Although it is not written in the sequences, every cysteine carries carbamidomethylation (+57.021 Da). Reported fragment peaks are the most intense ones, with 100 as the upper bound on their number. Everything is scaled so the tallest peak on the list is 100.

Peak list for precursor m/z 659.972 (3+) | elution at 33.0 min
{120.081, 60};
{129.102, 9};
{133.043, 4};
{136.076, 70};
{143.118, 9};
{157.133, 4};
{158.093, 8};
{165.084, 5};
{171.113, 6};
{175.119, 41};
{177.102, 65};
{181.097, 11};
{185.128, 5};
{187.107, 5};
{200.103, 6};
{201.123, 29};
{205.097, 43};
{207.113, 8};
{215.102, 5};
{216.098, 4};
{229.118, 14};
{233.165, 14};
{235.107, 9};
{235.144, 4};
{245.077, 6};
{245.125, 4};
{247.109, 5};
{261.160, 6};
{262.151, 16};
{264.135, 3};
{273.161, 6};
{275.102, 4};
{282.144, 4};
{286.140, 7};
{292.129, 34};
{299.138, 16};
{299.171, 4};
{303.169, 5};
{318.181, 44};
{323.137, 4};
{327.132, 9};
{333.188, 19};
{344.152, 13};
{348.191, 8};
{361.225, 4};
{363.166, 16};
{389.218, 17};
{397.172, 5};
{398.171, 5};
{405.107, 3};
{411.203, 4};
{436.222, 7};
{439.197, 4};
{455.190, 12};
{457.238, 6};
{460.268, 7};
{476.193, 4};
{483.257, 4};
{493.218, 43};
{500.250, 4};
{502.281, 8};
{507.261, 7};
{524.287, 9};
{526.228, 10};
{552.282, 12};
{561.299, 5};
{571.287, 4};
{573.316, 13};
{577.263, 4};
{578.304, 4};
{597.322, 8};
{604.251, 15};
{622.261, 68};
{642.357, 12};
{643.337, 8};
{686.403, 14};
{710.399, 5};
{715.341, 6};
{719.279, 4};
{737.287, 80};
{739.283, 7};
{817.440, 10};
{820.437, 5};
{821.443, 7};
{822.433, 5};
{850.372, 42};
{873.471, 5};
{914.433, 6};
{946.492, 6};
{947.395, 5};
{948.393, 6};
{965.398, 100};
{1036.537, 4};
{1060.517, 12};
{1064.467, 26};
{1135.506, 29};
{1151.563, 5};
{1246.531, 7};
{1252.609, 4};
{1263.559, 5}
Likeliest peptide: GFLAYYQAVDLDECASR
Chance of being right: 0.99
Formula: C87H128N22O29S; Monoisotopic mass: 1976.8938 Da; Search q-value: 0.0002; Protein: Complement C1r subcomponent (C1R, P00736); Residues: 133-149; Protein's organism: Homo sapiens; Order not fixed by the main ion series: G1-F2
Fragment matches:
175.119  y1
262.151  y2
333.188  y3
493.218  y4
247.109  y4++
622.261  y5
737.287  y6
850.372  y7
965.398  y8
1064.467  y9
1135.506  y10
1263.559  y11
205.097  b2
318.181  b3
389.218  b4
552.282  b5
715.341  b6
914.433  b8
158.093  y1-NH3
245.125  y2-NH3
476.193  y4-NH3
604.251  y5-H2O
719.279  y6-H2O
947.395  y8-H2O
1246.531  y11-NH3
177.102  a2
361.225  a4
524.287  a5
143.118  internal AV-CO
157.133  internal LA-CO
171.113  internal AV
185.128  internal LA
187.107  internal VD-CO
200.103  internal QA
201.123  internal DL-CO
207.113  internal AY-CO
215.102  internal VD
229.118  internal DL
233.165  internal FL-CO
235.107  internal AY
245.077  internal DE
261.160  internal FL
264.135  internal YQ-CO
286.140  internal AVD
292.129  internal YQ
299.138  internal YY-CO
299.171  internal QAV
327.132  internal YY
348.191  internal LAY
363.166  internal YQA
398.171  internal AYY
405.107  internal DEC
455.190  internal YYQ
526.228  internal AYYQ
120.081  F immonium
133.043  C(cam) immonium
136.076  Y immonium

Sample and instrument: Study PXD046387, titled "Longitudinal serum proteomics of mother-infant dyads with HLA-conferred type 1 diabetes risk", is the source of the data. Sample: Homo sapiens. Serum proteomes were profiled longitudinally in mother-infant dyads with HLA-conferred type 1 diabetes susceptibility, where infants were weaned to extensively hydrolyzed or regular infant formula. Maternal samples were taken in pregnancy, at delivery and postpartum, and infant samples from cord blood onward, to study feeding effects, dyad correlations and perinatal and age-related changes. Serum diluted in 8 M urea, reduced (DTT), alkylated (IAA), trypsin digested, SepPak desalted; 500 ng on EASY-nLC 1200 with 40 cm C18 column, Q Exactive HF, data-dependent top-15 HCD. Conditions of this sample: material: serum; clinical group: HLA-conferred type 1 diabetes risk; time: time of delivery. Protease used: trypsin. These are HCD spectra acquired on Q Exactive HF.